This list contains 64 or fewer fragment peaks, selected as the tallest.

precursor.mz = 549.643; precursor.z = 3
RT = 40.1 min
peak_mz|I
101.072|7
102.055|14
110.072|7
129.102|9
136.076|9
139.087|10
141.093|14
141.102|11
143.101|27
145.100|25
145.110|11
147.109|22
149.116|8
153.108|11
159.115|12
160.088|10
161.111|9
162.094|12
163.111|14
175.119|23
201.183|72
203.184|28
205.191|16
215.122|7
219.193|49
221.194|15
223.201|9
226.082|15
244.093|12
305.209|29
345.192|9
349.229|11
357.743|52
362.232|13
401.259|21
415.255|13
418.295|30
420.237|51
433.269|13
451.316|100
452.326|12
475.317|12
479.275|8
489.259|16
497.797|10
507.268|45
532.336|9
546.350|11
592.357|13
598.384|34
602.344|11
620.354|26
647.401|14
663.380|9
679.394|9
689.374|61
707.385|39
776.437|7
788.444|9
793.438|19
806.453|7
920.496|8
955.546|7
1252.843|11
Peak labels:
- E immonium, 102.055
- tag ion, 305.209
- b1, 420.237
- y1, 451.316
- a2, 479.275
- b2-H2O, 489.259
- b2, 507.268
- a3, 592.357
- y2, 598.384
- b3-H2O, 602.344
- b3, 620.354
- a4, 679.394
- b4-H2O, 689.374
- b4, 707.385
- b5-H2O, 788.444
- b5, 806.453
- b6, 920.496
Peptide call: [+304.2054]-DSLSVNEFK[+304.2054] [0.99]
Mods: an iTRAQ 8-plex tag on the N-terminus and an iTRAQ 8-plex tag on K9; Molecular formula: C59[13C]14H119N17[15N]2O23; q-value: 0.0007; Species: Homo sapiens; Precursor neutral mass: 1645.907 Da

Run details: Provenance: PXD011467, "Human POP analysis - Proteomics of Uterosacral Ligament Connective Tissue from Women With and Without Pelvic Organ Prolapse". In terms of species, the sample is from Homo sapiens. Recorded for this sample: material: uterosacral ligament connective tissue. Proteins were digested with trypsin. Note that the instrument was Q Exactive.